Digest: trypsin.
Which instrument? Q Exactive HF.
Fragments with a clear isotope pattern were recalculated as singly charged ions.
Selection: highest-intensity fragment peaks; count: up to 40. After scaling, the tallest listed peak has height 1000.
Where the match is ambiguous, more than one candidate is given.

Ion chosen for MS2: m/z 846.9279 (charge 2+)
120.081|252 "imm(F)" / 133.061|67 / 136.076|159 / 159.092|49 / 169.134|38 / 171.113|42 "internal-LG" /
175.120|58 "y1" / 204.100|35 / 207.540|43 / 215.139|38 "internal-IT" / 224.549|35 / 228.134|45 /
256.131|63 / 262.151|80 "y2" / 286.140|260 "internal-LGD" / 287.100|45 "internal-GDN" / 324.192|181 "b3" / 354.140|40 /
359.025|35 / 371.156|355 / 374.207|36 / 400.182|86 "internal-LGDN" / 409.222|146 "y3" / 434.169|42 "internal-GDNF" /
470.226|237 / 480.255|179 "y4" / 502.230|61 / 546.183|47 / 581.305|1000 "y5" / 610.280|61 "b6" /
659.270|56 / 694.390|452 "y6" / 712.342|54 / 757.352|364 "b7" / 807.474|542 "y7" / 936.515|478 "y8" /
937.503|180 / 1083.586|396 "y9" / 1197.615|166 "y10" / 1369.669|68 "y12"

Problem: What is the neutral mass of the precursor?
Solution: Result 1691.841 Da; calc: (m/z − 1.00728) × 2.

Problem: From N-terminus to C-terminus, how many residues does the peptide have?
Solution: 15 residues in total.

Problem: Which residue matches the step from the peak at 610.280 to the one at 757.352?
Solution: The residue matching the gap of 147.072 is phenylalanine (F), residue mass 147.068.

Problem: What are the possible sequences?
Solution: (-17.03)-QVLGDNFELITAFSR (probable, 90%)